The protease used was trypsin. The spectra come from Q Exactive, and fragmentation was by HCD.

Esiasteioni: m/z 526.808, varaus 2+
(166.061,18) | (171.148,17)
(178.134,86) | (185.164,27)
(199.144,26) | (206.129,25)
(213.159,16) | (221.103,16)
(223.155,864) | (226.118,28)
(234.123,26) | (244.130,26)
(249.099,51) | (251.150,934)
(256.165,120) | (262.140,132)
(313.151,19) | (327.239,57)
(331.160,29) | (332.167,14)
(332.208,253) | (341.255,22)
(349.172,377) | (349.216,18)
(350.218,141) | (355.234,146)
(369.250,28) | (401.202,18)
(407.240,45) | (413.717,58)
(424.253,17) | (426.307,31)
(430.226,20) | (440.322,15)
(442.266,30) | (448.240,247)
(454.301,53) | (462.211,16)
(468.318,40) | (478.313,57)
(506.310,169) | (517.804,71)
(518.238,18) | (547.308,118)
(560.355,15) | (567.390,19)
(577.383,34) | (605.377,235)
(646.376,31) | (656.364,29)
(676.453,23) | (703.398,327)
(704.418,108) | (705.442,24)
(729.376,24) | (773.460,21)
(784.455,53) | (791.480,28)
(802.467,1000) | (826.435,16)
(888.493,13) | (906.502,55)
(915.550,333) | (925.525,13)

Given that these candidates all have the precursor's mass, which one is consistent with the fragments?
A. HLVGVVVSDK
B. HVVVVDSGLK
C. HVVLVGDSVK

HLVGVVVSDK, choice A.

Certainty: 0.99
Annotation:
ion	m/z
y2	262.140
y3	349.172
y4	448.240
y5	547.308
y6	646.376
y7	703.398
y8	802.467
y9	915.550
b2	251.150
b3	350.218
b4	407.240
b5	506.310
b6	605.377
b8	791.480
b9	906.502
y2-H2O	244.130
y3-H2O	331.160
y4-H2O	430.226
y8-H2O	784.455
b3-H2O	332.208
b8-H2O	773.460
b9-H2O	888.493
a2	223.155
a5	478.313
a6	577.383
precursor-H2O++	517.804
internal VV-CO	171.148
internal LV-CO	185.164
internal VV	199.144
internal LV	213.159
internal VGV	256.165
internal VGVV	355.234
internal LVGV	369.250
internal VVSD	401.202